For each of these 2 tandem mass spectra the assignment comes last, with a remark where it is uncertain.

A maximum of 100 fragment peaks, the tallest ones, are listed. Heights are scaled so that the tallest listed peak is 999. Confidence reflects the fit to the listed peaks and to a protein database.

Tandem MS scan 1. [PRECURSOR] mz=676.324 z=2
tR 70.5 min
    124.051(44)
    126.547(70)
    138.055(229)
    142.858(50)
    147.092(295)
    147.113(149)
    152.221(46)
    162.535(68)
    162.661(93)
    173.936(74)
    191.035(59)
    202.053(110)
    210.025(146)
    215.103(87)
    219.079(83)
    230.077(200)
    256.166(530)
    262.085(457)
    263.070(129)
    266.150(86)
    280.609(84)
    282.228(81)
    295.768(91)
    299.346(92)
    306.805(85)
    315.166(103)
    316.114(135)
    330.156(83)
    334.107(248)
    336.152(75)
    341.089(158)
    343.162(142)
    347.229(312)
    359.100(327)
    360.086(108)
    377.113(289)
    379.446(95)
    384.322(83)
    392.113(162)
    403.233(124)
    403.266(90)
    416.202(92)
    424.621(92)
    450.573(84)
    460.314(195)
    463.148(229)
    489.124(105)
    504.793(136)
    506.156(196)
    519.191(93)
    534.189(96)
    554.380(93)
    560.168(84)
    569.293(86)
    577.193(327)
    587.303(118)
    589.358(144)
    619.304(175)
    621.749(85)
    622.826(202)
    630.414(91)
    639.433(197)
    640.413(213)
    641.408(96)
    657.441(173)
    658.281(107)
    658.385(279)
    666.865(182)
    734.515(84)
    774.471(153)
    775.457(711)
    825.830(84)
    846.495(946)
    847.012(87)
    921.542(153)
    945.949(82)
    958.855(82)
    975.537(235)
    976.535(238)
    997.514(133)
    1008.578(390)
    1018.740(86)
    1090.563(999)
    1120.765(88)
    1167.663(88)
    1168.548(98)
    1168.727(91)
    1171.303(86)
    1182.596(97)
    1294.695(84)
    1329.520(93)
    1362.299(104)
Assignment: [+43.0058]-AM[+15.9949]DEAVSELSLK
How sure: 80%
Fragment ions: y1 (147.113), b2 (262.085), internal DEA (316.114), y3 (347.229), b3-H2O (359.100), b3 (377.113), internal M[+15.9949]DE (392.113), y4 (460.314), internal M[+15.9949]DEA (463.148), b4 (506.156), b5 (577.193), y11-CH4SO 2+ (587.303), y5 (589.358), y11 2+ (619.304), y7 (775.457), y8 (846.495), y9 (975.537), y9 M+1 (976.535), y10 (1090.563)

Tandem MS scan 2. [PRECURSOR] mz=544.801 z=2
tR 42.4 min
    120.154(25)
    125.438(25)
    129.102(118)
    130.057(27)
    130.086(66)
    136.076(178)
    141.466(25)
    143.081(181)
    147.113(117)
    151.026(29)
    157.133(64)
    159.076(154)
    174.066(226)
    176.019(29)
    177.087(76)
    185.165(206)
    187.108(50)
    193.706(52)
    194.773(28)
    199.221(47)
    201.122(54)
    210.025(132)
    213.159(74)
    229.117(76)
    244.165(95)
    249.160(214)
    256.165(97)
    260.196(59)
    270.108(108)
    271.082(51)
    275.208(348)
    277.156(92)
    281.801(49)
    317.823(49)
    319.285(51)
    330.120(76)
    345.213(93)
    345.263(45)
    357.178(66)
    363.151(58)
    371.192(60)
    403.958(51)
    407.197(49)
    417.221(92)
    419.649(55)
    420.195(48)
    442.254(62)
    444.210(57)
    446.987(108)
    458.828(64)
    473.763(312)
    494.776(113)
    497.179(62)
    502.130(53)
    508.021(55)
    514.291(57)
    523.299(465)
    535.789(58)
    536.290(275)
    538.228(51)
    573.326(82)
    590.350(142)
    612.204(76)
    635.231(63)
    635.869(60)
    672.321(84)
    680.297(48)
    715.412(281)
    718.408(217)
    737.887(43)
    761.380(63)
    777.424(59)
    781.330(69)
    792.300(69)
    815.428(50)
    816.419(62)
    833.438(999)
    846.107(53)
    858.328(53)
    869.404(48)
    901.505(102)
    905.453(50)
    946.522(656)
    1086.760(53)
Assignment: [+43.0058]-VIDQSLDKK
How sure: 70%
Fragment ions: y1-H2O (129.102), y1-NH3 (130.086), b1 (143.081), y1 (147.113), internal SL (201.122), internal ID (229.117), b2 (256.165), y2 (275.208), internal IDQ (357.178), b3 (371.192), y7 2+ (417.221), internal IDQS (444.210), y8 2+ (473.763), precursor-NH3 2+ (536.290), y5-NH3 (573.326), y5 (590.350), y6 (718.408), y7-H2O (815.428), y7 (833.438), y8 (946.522)

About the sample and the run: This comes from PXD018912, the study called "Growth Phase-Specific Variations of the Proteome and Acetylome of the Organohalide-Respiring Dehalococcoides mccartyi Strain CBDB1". Sample origin: Dehalococcoides mccartyi CBDB1. Recorded for this sample: strain: CBDB1; material: cells; medium: carbonate-buffered synthetic medium with acetate, hydrogen and 1,2,3-trichlorobenzene. The peptides come from proteins digested with trypsin.